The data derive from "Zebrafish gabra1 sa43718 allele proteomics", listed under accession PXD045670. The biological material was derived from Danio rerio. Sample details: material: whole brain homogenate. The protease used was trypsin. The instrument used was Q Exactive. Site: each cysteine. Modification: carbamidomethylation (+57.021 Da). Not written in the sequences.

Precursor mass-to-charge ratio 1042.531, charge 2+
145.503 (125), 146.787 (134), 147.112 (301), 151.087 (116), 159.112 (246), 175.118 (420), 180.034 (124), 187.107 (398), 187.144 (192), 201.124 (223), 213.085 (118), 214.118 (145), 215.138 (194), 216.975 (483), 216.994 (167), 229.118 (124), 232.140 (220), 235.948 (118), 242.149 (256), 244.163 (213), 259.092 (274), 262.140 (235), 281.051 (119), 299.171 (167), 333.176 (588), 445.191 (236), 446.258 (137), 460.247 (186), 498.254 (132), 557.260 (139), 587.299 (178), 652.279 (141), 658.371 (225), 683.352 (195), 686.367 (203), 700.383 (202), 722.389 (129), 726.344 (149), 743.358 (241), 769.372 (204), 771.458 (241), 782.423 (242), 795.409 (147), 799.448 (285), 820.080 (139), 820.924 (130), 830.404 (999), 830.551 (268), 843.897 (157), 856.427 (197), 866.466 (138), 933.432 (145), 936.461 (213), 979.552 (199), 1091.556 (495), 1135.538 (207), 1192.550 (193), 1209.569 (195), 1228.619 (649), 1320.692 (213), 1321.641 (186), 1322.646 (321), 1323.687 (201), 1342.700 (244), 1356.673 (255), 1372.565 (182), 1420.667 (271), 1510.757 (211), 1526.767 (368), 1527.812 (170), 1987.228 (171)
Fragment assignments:
* 147.112 = y1
* 262.140 = y2
* 333.176 = y3
* 446.258 = y4
* 1091.556 = y10
* 1228.619 = y11
* 1526.767 = y14
* 187.107 = b2
* 445.191 = b4
* 743.358 = b7
* 856.427 = b8
* 1209.569 = b11
* 1322.646 = b12
* 1510.757 = b14
* 1323.687 = y12-H2O
* 1192.550 = b11-NH3
* 159.112 = a2
* 299.171 = LNA internal
Hits:
- SVEELNALHSELSTQIADK (confidence 0.99)
Modifications: none
Source protein: DCC-interacting protein 13-beta (appl2, B2XCM0)
Location: 93-111
Organism: Danio rerio